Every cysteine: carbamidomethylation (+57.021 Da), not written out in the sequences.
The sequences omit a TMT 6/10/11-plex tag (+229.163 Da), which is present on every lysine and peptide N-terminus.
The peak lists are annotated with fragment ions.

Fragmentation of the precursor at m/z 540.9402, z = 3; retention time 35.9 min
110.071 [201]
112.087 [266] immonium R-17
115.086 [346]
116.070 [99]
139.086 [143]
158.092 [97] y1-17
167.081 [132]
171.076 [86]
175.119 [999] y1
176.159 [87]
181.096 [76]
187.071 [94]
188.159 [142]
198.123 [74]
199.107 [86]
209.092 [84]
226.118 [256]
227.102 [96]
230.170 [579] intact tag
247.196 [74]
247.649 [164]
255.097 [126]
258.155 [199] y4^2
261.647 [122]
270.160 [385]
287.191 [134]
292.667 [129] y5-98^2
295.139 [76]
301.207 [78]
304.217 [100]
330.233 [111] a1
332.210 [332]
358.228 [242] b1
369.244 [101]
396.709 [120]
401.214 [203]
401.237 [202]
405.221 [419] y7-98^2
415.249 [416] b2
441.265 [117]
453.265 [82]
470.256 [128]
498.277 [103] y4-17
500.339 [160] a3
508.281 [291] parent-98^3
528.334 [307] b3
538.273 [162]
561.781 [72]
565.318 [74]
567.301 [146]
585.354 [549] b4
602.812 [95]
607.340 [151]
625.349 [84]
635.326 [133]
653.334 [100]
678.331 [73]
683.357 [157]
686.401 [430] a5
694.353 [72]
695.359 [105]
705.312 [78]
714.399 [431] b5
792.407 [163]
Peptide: QGIGEPQS[+79.9663]PSRR [firm, 98%]
Calculated mass: 1619.7984 Da
Source protein: EF-hand domain-containing protein D2 (EFHD2, Q96C19)
Protein positions: 67-78
Taxon: Homo sapiens
Observed mass: 1619.799 Da
Peptide ends: one end was not made by the enzyme

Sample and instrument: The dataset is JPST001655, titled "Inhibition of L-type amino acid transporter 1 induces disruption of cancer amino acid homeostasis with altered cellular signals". Sample origin: Homo sapiens. Conditions of this sample: material: biliary tract cancer cells; strain: KKU-100; time: 30 min; extract: Fe(III)-IMAC phosphopeptide enrichment. The protease here was trypsin. The instrument in this experiment was Q Exactive.